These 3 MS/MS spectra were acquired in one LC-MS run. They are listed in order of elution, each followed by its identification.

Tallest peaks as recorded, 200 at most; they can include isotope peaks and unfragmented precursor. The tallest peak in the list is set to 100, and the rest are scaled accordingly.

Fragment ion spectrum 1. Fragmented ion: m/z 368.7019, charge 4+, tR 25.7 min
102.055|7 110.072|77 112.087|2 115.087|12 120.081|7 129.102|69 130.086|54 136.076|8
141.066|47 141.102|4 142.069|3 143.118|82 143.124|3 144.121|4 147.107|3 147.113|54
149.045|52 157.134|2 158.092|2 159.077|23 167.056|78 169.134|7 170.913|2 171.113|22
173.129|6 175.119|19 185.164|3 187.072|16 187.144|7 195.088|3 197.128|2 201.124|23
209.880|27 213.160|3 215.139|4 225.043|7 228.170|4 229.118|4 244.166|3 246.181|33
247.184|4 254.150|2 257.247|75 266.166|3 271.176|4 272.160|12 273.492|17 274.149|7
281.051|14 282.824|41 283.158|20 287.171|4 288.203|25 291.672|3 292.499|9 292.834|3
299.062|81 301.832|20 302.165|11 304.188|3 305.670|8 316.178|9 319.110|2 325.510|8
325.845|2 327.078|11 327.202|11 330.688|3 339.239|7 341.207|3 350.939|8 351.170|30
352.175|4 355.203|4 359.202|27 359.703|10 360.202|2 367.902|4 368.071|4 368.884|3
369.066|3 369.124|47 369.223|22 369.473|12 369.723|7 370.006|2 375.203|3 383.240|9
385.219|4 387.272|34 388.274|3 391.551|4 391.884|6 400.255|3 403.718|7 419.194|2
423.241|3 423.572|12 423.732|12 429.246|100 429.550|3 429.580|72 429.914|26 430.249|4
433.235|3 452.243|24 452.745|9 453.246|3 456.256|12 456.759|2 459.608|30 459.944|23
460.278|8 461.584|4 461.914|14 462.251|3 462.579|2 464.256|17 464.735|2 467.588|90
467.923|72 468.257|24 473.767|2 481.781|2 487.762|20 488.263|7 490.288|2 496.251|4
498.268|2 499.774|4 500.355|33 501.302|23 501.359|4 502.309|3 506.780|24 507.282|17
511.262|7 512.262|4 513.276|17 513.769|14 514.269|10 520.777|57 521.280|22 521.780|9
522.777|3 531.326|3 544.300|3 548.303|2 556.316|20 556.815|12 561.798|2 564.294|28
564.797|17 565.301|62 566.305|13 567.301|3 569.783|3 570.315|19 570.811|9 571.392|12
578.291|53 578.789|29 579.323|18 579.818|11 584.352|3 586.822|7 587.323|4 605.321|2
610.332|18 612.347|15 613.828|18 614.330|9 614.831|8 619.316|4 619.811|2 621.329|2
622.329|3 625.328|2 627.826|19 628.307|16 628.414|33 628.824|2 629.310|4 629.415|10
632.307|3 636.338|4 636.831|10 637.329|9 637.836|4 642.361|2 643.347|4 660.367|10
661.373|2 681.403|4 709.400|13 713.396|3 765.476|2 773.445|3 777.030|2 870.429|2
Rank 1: ADIRENLEREVK
Confidence: 99%
Mods: none | Bond coverage: 9 of 11 | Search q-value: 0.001
Peak identities:
y1: 147.113
y2: 246.181
y4: 531.326
y4^2: 266.166
y5: 660.367
y5^2: 330.688
y6: 773.445
y9^2: 586.822
y9^3: 391.551
y10^3: 429.246
y11^3: 467.588
b2: 187.072
b4: 456.256
y1-H2O: 129.102
y1-NH3: 130.086
y2-H2O: 228.170
y5-H2O: 642.361
y5-NH3: 643.347
a2: 159.077
a3: 272.160
E immonium: 102.055
R-NH3 immonium: 112.087
y2 13C: 247.184
y10^3 13C: 429.580
y10^3 13C2: 429.914
y10^3 13C3: 430.249
y11^3 13C: 467.923
y11^3 13C2: 468.257
y9^2 13C: 587.323
y5 13C: 661.373

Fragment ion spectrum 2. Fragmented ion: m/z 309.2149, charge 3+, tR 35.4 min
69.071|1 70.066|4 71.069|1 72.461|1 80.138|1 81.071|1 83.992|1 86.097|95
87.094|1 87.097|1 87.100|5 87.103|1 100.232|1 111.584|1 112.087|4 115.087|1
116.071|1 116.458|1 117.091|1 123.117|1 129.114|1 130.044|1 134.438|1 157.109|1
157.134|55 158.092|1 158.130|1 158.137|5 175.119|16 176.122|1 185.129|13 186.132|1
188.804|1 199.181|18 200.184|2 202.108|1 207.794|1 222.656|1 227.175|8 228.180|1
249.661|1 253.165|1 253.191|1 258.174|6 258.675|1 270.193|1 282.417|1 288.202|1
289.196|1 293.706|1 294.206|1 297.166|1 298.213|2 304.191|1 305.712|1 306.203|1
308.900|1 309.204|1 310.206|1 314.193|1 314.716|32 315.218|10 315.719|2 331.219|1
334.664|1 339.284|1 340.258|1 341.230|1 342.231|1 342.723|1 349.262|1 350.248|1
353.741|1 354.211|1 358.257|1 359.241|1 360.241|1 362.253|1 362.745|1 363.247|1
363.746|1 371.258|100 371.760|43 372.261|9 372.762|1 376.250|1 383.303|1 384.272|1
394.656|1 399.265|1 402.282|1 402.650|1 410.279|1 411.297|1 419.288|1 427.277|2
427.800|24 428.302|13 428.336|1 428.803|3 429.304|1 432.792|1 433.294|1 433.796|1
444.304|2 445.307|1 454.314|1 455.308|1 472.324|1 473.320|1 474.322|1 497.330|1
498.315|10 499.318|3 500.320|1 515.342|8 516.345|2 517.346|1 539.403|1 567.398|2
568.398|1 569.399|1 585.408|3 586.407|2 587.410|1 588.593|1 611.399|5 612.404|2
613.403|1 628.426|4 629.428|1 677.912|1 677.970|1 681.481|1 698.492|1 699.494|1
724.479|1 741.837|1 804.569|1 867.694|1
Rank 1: ALLLALRR
Confidence: 90%
Next best: ALLLAIRR (10%)
Mods: none | Bond coverage: 7 of 7 | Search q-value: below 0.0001
Peak identities (best match):
y1: 175.119
y2: 331.219
y3: 444.304
y3^2: 222.656
y4: 515.342
y4^2: 258.174
y5: 628.426
y5^2: 314.716
y6^2: 371.258
y7^2: 427.800
b2: 185.129
b3: 298.213
b4: 411.297
y1-H2O: 157.109
y1-NH3: 158.092
y2-NH3: 314.193
y3-NH3: 427.277
y4-H2O: 497.330
y4-NH3: 498.315
y4-NH3^2: 249.661
y5-NH3: 611.399
y5-NH3^2: 306.203
y6-NH3: 724.479
y6-NH3^2: 362.745
y7-NH3^2: 419.288
a2: 157.134
a4: 383.303
internal-LL-CO: 199.181
internal-LL: 227.175
internal-LR: 270.193
internal-LLL: 340.258
internal-ALR: 341.230
internal-LALR: 454.314
L/I immonium: 86.097
R-NH3 immonium: 112.087
R immonium: 129.114
L/I immonium 13C: 87.100
a2 13C: 158.137
y1 13C: 176.122
b2 13C: 186.132
internal-LL-CO 13C: 200.184
internal-LL 13C: 228.180
y4^2 13C: 258.675
y5^2 13C: 315.218
y5^2 13C2: 315.719
internal-ALR 13C: 342.231
y6-NH3^2 13C: 363.247
y6-NH3^2 13C2: 363.746
y6^2 13C: 371.760
y6^2 13C2: 372.261
y6^2 13C3: 372.762
y7^2 13C: 428.302
y7^2 13C2: 428.803
y7^2 13C3: 429.304
y3 13C: 445.307
y4-NH3 13C: 499.318
y4-NH3 13C2: 500.320
y4 13C: 516.345
y4 13C2: 517.346
y5-NH3 13C: 612.404
y5-NH3 13C2: 613.403
y5 13C: 629.428

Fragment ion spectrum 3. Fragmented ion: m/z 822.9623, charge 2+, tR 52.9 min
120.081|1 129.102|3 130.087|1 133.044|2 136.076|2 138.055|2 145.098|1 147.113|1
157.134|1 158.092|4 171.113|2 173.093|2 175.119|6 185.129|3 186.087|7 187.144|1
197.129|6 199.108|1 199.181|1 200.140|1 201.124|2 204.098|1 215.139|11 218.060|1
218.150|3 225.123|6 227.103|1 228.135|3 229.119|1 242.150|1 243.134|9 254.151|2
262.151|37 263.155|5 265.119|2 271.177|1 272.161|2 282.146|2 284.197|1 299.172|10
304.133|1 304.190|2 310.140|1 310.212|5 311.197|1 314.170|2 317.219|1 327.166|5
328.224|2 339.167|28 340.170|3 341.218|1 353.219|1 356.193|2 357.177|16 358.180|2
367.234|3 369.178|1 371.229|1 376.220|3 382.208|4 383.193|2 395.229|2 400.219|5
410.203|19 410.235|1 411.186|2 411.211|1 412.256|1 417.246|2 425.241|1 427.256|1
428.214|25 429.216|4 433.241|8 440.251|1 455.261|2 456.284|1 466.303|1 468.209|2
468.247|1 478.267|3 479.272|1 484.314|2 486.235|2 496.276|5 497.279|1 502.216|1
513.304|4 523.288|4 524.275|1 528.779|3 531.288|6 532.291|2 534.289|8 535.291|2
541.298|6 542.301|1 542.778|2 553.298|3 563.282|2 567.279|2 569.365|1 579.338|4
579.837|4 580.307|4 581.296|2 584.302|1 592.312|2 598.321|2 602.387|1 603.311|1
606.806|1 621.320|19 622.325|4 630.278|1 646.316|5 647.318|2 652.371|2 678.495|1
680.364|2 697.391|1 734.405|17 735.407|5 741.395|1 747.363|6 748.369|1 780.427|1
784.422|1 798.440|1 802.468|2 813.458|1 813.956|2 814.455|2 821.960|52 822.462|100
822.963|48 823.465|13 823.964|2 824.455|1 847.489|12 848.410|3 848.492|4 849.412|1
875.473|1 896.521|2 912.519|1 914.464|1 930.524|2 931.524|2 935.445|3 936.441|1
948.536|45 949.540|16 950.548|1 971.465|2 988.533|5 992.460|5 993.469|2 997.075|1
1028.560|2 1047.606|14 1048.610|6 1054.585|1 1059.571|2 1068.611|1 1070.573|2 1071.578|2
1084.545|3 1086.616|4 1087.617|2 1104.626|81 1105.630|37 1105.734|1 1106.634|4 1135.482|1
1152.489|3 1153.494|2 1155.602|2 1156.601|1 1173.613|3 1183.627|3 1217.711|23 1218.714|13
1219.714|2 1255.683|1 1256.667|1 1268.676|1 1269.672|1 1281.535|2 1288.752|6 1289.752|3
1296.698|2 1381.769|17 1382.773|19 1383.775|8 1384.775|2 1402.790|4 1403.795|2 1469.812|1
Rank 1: ELNALGVTLLSTGGTAK
Confidence: 99%
Mods: none | Bond coverage: 14 of 16 | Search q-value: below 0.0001
Peak identities:
y1: 147.113
y2: 218.150
y4: 376.220
y5: 433.241
y6: 534.289
y7: 621.320
y8: 734.405
y9: 847.489
y10: 948.536
y11: 1047.606
y12: 1104.626
y13: 1217.711
y14: 1288.752
y15: 1402.790
b2: 243.134
b3: 357.177
b4: 428.214
b5: 541.298
b6: 598.321
b7: 697.391
b8: 798.440
y1-H2O: 129.102
y1-NH3: 130.087
y2-H2O: 200.140
y2-NH3: 201.124
y7-H2O: 603.311
y10-H2O: 930.524
y12-H2O: 1086.616
b2-H2O: 225.123
b3-H2O: 339.167
b4-H2O: 410.203
b4-NH3: 411.186
b5-H2O: 523.288
b5-NH3: 524.275
b6-H2O: 580.307
b6-NH3: 581.296
b7-NH3: 680.364
b8-H2O: 780.427
a2: 215.139
a4: 400.219
a5: 513.304
prec-H2O^2: 813.956
prec^2: 822.963
internal-TA-CO: 145.098
internal-AL-CO: 157.134
internal-NA-CO: 158.092
internal-LG: 171.113
internal-TA: 173.093
internal-AL: 185.129
internal-NA: 186.087
internal-LN: 228.135
internal-ALG: 242.150
internal-LNA: 299.172
internal-TLL-H2O: 310.212
internal-TLL: 328.224
internal-ALGV: 341.218
internal-NALG: 356.193
internal-LGVT: 371.229
internal-LNAL: 412.256
b3-H2O 13C: 340.170
b3 13C: 358.180
b4-H2O 13C: 411.211
b4 13C: 429.216
y6 13C: 535.291
b5 13C: 542.301
y7 13C: 622.325
y8 13C: 735.407
prec-H2O^2 13C: 814.455
prec^2 13C: 823.465
prec^2 13C2: 823.964
y9 13C: 848.492
y10-H2O 13C: 931.524
y10 13C: 949.540
y10 13C2: 950.548
y11 13C: 1048.610
y12-H2O 13C: 1087.617
y12 13C: 1105.630
y12 13C2: 1106.634
y13 13C: 1218.714
y13 13C2: 1219.714
y14 13C: 1289.752
y15 13C: 1403.795
Probably co-isolated: AM[Oxidation]EEPLRQIVLNAGEEASVVVAK, charge 3, m/z 823.77; its peaks: y3 317.219, y6 602.387, y8 802.468, b8 971.465, y10 988.533, y11 1059.571, b9 1084.545, y12 1173.613, b11 1296.698

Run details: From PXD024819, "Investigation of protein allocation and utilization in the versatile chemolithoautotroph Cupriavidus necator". The sample under study is from Cupriavidus necator H16. Sample conditions: strain: H16 (DSM 428); genome: GCA_000009285.2; material: whole cells; setting: chemostat steady state; medium: minimal medium, ammonium limitation (fructose carbon source); dilution rate: 0.20 per hour. The peptides result from digestion with trypsin. The fragmentation method was HCD, and the measurements were made on Q Exactive HF.